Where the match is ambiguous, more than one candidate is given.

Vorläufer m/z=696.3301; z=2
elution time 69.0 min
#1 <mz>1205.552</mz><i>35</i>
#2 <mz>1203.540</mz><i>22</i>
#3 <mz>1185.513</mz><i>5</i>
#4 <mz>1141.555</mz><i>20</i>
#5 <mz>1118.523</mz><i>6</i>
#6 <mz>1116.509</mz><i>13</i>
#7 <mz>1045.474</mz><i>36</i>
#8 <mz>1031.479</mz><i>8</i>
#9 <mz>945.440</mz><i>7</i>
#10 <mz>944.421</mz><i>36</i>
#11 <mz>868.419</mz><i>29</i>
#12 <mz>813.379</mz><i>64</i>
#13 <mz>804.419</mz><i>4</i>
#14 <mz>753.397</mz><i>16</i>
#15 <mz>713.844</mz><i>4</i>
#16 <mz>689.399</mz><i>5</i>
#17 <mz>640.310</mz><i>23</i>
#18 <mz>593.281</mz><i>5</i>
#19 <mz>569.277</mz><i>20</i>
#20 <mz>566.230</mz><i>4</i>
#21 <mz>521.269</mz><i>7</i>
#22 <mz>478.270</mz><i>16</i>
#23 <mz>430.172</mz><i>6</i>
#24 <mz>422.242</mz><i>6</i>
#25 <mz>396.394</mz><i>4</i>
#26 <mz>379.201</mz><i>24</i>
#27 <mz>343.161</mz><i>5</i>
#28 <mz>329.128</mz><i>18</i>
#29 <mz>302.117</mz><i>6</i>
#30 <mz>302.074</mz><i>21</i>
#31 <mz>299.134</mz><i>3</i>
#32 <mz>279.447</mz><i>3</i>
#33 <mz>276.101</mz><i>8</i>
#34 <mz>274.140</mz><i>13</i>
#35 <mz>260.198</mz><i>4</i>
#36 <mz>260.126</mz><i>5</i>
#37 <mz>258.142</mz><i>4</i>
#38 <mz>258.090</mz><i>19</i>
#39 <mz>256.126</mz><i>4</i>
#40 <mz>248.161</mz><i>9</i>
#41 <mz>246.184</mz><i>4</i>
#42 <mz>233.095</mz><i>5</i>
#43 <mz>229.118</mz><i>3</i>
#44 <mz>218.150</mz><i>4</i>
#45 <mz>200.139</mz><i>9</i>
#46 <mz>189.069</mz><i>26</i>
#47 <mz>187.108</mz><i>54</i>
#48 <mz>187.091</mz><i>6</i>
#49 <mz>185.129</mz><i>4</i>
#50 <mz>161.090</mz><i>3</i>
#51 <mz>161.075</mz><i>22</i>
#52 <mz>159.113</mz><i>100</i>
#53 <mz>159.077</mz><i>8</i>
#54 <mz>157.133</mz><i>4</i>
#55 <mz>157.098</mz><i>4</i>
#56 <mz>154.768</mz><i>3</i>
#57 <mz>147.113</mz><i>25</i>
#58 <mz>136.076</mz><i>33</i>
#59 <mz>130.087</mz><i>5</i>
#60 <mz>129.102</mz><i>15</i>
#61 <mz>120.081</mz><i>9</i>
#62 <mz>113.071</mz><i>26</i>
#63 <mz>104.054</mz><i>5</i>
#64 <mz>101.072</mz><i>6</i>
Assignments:
ion	m/z
a2	159.11
b2	187.11
y10	1205.55
Y immonium	136.08
y7	868.42
y1	147.11
y5	640.31
y10-CH4SO	1141.56
y4	569.28
y6	753.40
y1-H2O	129.10
b3	274.14
F immonium	120.08
y8	1031.48
y9	1118.52
y3	422.24
Q immonium	101.07
b4-H2O	343.16
y6-CH4SO	689.40
M immonium	104.05
y1-NH3	130.09
LA-CO internal	157.13
b3-H2O	256.13
LA internal	185.13
y2-NH3	258.14
DL internal	229.12
Assignment: SVSSYDLAM[Oxidation]FQK
Probability: 99%
Runners-up: n/a
Chemical formula: C61H94N14O21S; Theoretical neutral mass: 1390.6439 Da; Matched intensity: 49%; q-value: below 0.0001; Order taken from the database: S1-V2, F10-Q11
Further peaks fit a co-eluting peptide: GMSATMGYDVMTK (2+), giving b2 189.07, y2 248.16, b3 276.10, y3 379.20, y4 478.27, y7 813.38, y8 944.42, y9 1045.47, y10 1116.51, y11 1203.54

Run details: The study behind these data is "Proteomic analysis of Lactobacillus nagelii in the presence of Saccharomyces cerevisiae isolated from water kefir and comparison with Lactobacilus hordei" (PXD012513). Conditions of this sample: organism: Liquorilactobacillus hordei; strain: TMW 1.1822; material: whole culture cells; treatment: none (single culture); time: 10 hour; medium: water kefir medium. Enzymatic digestion was performed using trypsin. Acquisition: HCD on Q Exactive HF.